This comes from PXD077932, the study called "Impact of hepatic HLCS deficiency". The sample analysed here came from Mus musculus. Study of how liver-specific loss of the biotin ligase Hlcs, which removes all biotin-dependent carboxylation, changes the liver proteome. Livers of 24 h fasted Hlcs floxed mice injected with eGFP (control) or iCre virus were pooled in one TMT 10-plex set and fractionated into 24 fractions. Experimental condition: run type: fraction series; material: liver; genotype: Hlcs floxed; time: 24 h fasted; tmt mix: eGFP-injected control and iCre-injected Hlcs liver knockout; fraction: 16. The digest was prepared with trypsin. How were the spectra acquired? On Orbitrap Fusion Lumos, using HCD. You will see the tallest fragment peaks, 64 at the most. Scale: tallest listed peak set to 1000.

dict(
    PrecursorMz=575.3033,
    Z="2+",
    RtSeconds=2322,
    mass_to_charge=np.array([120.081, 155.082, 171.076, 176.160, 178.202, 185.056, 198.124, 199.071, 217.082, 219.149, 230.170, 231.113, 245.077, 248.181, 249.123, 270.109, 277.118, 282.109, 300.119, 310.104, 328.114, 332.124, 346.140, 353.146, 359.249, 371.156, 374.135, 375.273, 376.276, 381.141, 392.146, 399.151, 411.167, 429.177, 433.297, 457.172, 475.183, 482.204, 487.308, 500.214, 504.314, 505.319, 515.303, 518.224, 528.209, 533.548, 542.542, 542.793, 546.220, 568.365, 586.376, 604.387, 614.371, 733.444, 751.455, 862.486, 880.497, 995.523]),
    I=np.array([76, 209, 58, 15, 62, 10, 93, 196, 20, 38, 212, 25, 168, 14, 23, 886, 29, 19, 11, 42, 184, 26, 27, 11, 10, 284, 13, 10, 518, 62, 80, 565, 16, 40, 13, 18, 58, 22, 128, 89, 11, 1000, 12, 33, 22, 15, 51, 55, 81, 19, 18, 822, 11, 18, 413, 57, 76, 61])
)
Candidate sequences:
* FEDGPDLK(tmt): 0.80
* another sequence or form: 0.20
Assigned peaks: 270.109 internal DGP, 604.387 y3, 399.151 internal EDGP, 376.276 y1, 230.170 cleaved tag, 546.220 b5, 392.146 b3, 120.081 imm. F, 518.224 a5, 277.118 b2, 249.123 a2, 528.209 b5-H2O, 586.376 y3-H2O, 374.135 b3-H2O, 359.249 y1-NH3